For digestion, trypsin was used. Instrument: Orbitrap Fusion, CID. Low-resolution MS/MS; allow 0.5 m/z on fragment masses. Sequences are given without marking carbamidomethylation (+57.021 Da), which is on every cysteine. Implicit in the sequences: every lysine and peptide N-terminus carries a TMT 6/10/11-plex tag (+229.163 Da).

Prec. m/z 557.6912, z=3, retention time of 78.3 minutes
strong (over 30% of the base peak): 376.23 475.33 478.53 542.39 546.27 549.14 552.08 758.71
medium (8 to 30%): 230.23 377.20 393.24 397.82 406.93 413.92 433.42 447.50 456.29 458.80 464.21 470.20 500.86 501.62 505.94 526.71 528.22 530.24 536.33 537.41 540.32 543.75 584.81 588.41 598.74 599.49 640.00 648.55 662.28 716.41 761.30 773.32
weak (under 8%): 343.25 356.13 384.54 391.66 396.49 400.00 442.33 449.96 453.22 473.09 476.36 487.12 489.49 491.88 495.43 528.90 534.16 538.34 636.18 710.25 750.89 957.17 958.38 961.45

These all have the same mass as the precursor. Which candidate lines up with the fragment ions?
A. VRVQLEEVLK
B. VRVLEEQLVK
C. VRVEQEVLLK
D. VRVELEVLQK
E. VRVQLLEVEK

The peptide is VRVLEEQLVK (B).

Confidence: high, 98%
What each peak is:
y1: 376.23
y2: 475.33
y3: 588.41
y4: 716.41
b5^2: 413.92
b6^2: 478.53
b7^2: 542.39
b8^2: 598.74
b9^2: 648.55
precursor-18^3: 552.08
y1 isotope: 377.20
y2 isotope: 476.36